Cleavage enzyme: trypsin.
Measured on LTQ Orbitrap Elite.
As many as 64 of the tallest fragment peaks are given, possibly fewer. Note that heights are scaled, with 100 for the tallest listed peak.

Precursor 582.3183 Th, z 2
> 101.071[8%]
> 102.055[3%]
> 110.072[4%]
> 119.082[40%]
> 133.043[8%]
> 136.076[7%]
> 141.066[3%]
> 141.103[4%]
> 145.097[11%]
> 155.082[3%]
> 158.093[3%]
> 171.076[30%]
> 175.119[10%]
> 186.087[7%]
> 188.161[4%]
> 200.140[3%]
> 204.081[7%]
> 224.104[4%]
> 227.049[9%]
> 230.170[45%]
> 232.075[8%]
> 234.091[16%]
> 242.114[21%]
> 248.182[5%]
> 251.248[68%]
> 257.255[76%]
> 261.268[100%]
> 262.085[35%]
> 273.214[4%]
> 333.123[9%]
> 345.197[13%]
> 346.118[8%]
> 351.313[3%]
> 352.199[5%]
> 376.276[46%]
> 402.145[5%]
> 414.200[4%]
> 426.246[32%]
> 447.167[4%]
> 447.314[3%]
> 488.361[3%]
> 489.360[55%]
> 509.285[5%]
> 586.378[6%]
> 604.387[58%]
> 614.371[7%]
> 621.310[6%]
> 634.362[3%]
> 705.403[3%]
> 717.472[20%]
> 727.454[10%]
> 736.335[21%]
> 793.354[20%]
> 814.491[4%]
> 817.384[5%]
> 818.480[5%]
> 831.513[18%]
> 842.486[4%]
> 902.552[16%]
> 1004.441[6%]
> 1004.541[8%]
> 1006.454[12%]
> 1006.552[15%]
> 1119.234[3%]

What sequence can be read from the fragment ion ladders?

For precursor m/z 582.3183 and charge 2+: neutral mass 1162.622 Da.

y-ion series, C-terminus onward, starting at 19.018 (water plus a proton):
y1 376.276: +357.258 = K(+229.16)
y2 489.360: +113.084 = L/I
y3 604.387: +115.027 = D
y4 717.472: +113.085 = L/I
y5 831.513: +114.041 = N
y6 902.552: +71.039 = A
From the last y ion up to MH+: 261.08 = a gap that may be C(+57.02) + T, or M(+15.99) + N (this step gives no order)

b-ion ladder, read starting at the N-terminus, from a single proton (1.007):
b2 262.085: +261.078 = a gap that may be C(+57.02) + T, or M(+15.99) + N (this step gives no order)
b3 333.123: +71.038 = A
b4 447.167: +114.044 = N

Sequence with mass gaps: [gap 261.078]ANLDLK(+229.16). L = Leu or Ile.

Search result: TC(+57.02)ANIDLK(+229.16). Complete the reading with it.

The gap of 261.078 is TC(+57.02), calculated 261.078.
The whole peptide comes to 1162.622 Da, against 1162.622 measured.

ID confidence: 99%
Assignments:
- 133.04: Imm-C(cam)
- 230.17: intact tag
- 234.09: a2
- 262.09: b2
- 333.12: b3
- 346.12: internal C(+57.02)AN
- 376.28: y1
- 414.20: internal ANID
- 447.17: b4
- 489.36: y2
- 586.38: y3-18
- 604.39: y3
- 717.47: y4
- 814.49: y5-17
- 831.51: y5
- 902.55: y6